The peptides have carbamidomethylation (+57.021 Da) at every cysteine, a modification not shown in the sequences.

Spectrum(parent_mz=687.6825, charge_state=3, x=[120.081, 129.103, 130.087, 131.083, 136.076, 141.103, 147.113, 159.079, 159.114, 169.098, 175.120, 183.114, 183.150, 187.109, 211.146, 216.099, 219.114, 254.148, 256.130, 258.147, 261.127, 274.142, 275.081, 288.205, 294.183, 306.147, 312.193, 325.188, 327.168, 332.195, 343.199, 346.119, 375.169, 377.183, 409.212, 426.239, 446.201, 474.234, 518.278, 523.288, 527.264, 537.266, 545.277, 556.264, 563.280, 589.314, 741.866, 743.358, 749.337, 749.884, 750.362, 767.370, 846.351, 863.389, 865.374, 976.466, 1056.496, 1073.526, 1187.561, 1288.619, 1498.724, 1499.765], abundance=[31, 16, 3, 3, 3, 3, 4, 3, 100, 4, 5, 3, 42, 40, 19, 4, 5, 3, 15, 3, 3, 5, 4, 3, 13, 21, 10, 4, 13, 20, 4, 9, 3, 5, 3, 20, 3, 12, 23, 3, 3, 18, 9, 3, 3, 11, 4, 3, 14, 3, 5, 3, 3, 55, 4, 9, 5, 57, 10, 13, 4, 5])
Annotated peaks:
m/z 120.081: F immonium
m/z 129.103: y1-H2O
m/z 130.087: y1-NH3
m/z 131.083: internal SA-CO
m/z 147.113: y1
m/z 159.079: internal SA
m/z 159.114: a2
m/z 169.098: b2-H2O
m/z 183.150: internal PI-CO
m/z 187.109: b2
m/z 211.146: internal PI
m/z 216.099: internal TN
m/z 219.114: internal AF
m/z 256.130: b3-H2O
m/z 258.147: y2-NH3
m/z 274.142: b3
m/z 275.081: internal NC
m/z 294.183: internal PIT-H2O
m/z 306.147: internal SAF
m/z 312.193: internal PIT
m/z 325.188: internal NPI
m/z 327.168: b4-H2O
m/z 332.195: y3
m/z 346.119: internal NCA
m/z 375.169: y6 2+
m/z 377.183: internal SAFA
m/z 426.239: internal PITN
m/z 474.234: b5-H2O
m/z 518.278: y4
m/z 523.288: internal PITNP
m/z 537.266: y9 2+
m/z 545.277: b6-H2O
m/z 563.280: b6
m/z 589.314: y5
m/z 749.337: y6
m/z 749.884: y13 2+
m/z 846.351: y7-NH3
m/z 863.389: y7
m/z 976.466: y8
m/z 1056.496: y9-NH3
m/z 1073.526: y9
m/z 1187.561: y10
m/z 1288.619: y11
Rank 1: SVSAFAPITNPINCAWGQK
Confidence: firm
Close rivals: n/a
Modified residues: only the fixed ones
Precursor error: +5.2 ppm
Explained intensity: 91%
Backbone bonds with an ion: 13 of 18
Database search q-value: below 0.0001
Measured neutral mass: 2060.026 Da

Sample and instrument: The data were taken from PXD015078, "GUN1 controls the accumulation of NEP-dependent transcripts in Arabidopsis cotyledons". Derived from Arabidopsis thaliana. Experimental condition: strain: Col-0; genotype: wild type; material: seedlings (cotyledons); treatment: none (no lincomycin); time: 6 days after sowing; extract: soluble protein fraction. Protease used: trypsin. Mass spectrometer: Q Exactive.